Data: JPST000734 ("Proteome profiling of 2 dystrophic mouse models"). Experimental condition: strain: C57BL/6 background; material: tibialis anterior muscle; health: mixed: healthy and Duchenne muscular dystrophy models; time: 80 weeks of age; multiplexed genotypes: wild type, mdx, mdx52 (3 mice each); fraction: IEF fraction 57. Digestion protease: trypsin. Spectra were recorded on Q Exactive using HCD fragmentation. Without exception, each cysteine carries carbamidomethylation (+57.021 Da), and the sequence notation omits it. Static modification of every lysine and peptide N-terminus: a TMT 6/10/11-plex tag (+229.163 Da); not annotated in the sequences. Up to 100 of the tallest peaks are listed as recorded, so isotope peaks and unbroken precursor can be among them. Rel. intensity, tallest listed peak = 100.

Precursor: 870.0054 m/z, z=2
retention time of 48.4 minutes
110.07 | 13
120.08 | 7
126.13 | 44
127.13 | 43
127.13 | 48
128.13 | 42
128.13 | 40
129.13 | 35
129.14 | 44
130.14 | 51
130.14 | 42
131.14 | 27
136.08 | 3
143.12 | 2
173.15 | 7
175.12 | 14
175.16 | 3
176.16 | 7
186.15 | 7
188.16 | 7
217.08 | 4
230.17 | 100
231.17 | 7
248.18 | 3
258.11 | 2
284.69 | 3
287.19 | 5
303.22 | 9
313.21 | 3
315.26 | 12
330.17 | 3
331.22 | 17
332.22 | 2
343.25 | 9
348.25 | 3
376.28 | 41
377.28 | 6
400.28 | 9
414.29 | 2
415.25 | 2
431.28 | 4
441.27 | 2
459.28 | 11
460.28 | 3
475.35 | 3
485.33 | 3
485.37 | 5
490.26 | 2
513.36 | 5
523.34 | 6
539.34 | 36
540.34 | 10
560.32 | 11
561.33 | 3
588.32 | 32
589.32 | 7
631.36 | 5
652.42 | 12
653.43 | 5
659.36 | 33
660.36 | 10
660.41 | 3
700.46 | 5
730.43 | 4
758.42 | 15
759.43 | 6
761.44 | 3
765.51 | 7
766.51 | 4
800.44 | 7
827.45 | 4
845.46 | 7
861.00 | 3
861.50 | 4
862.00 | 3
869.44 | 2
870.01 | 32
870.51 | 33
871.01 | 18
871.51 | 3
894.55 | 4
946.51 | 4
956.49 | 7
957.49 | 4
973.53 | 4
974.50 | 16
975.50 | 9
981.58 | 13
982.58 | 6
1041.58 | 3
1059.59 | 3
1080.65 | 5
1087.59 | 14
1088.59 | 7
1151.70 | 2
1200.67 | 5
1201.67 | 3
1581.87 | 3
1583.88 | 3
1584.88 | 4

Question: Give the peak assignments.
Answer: y1+ +K 376.28, y2+ +Y 539.34, y3+ +I 652.42, y4+ +L 765.51, y5+ +E 894.55, y6+ +S 981.58, y7+ +V 1080.65, y8+ +A 1151.70, b1+ +T 331.22, b2+ +Q 459.28, b3+ +E 588.32, b4+ +A 659.36, b5+ +V 758.42, b6+ +S 845.46, b7+ +E 974.50, b8+ +L 1087.59, b9+ +I 1200.67, b2-H2O+ 441.27, b6-H2O+ 827.45, b7-H2O+ 956.49, a1+ 303.22, a2+ 431.28, a3+ 560.32, a4+ 631.36, a5+ 730.43, a7+ 946.51, a8+ 1059.59, p-H2O++ 861.00, p++ 870.01, int. SE 217.08, int. QE 258.11, int. SEL 330.17, Y immonium 136.08, whole tag 230.17, reporter 126.13, reporter 127.13, reporter 127.13, reporter 128.13, reporter 128.13, reporter 129.13, reporter 129.14, reporter 130.14, reporter 130.14, reporter 131.14, whole tag isotope 231.17, b1+ isotope 332.22, y1+ isotope 377.28, b2+ isotope 460.28, y2+ isotope 540.34, a3+ isotope 561.33, b3+ isotope 589.32, y3+ isotope 653.43, b4+ isotope 660.36, b5+ isotope 759.43, y4+ isotope 766.51, p-H2O++ isotope 861.50, p-H2O++ 2nd isotope 862.00, p++ isotope 870.51, p++ 2nd isotope 871.01, p++ 3rd isotope 871.51, b7-H2O+ isotope 957.49, b7+ isotope 975.50, y6+ isotope 982.58, b8+ isotope 1088.59, b9+ isotope 1201.67

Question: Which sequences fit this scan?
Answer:
* TQEAVSELIYK, 99%

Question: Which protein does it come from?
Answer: Nebulin (Neb, A0A571BF58), residues 5771 to 5781.

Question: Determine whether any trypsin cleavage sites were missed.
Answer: There are none.